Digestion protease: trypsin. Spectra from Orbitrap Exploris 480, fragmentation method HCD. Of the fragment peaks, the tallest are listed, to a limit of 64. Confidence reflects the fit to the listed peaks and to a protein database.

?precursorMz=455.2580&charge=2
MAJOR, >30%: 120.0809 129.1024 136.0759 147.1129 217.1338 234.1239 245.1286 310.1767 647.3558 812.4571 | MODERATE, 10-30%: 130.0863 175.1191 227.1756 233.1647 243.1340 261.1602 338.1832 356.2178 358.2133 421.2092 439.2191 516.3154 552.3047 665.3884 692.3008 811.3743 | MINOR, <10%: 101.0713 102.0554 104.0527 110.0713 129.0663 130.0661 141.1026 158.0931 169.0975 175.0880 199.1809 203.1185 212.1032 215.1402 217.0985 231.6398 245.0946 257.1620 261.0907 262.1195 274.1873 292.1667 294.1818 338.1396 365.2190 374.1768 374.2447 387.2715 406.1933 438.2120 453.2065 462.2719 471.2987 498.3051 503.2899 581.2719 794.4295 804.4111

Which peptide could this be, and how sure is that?
1. PFILEYK	99%

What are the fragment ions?
102.0554 imm(E), 120.0809 imm(F), 129.1024 y1-H2O, 130.0863 y1-NH3, 136.0759 imm(Y), 147.1129 y1, 199.1809 IL-CO internal, 215.1402 LE-CO internal, 217.1338 a2, 227.1756 IL internal, 233.1647 FI-CO internal, 243.1340 LE internal, 245.1286 b2, 261.1602 FI internal, 292.1667 y2-H2O, 310.1767 y2, 356.2178 ILE internal, 358.2133 b3, 374.2447 FIL internal, 421.2092 y3-H2O, 439.2191 y3, 471.2987 b4, 503.2899 FILE internal, 552.3047 y4, 665.3884 y5, 812.4571 y6

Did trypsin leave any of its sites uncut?
None were missed.

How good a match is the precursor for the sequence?
Computed m/z 455.2577, giving +0.8 ppm error.

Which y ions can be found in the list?
y1, y2, y3, y4, y5 and y6.

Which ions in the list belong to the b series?
b2, b3 and b4.